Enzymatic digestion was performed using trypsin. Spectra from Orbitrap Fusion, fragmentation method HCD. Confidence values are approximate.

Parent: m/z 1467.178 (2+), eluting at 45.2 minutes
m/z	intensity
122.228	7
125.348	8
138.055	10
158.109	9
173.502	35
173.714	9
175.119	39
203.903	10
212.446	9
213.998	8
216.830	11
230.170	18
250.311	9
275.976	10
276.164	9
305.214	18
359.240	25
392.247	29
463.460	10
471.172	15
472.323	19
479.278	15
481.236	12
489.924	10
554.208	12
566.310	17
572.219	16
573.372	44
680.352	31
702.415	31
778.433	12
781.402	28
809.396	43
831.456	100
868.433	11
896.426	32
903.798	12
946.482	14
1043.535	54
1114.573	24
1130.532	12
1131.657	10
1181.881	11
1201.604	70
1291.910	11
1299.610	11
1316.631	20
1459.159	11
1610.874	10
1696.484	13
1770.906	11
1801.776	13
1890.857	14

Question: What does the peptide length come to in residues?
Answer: Residues: 25.

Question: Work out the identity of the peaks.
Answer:
831.456,y7
1201.604,y11
1043.535,y9
573.372,y5
809.396,b5
175.119,y1
896.426,b6
702.415,y6
680.352,b4
392.247,b1
781.402,a5
359.240,y3
1114.573,y10
1316.631,y12
472.323,y4
305.214,cleaved tag
566.310,b3
572.219,internal-PDEET
479.278,b2
471.172,internal-PDEE
946.482,y8
1801.776,b15-H2O
1130.532,b8
868.433,a6
1299.610,y12-NH3

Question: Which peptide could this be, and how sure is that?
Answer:
* [TMTpro]-SSSNESFSSNQSADSAPDEETLALR | 0.99

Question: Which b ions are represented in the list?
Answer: b1, b2, b3, b4, b5, b6 and b8.

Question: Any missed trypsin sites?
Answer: It has none.

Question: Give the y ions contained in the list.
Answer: y1, y3, y4, y5, y6, y7, y8, y9, y10, y11 and y12.